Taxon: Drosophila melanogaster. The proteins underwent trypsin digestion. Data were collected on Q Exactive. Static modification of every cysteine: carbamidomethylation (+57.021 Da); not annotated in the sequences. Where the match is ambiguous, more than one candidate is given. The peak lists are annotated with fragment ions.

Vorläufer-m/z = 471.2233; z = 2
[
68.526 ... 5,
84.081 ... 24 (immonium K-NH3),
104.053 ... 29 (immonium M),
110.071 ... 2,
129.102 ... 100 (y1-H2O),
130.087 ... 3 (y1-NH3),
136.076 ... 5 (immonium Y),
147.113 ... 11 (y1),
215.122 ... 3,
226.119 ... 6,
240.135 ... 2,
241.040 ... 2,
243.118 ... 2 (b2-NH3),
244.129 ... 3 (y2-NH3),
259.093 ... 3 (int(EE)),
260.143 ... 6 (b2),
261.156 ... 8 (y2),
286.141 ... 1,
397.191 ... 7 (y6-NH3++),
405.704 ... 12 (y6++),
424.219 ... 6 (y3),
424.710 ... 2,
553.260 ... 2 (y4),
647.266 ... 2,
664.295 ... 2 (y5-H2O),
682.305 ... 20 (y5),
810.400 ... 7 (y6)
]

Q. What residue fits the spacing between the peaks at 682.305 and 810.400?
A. The residue mass of lysine (K) is 128.095, which matches the gap of 128.095.

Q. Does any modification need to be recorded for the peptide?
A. No.

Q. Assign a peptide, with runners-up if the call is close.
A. MKEEYNK
Confidence in the match: 0.99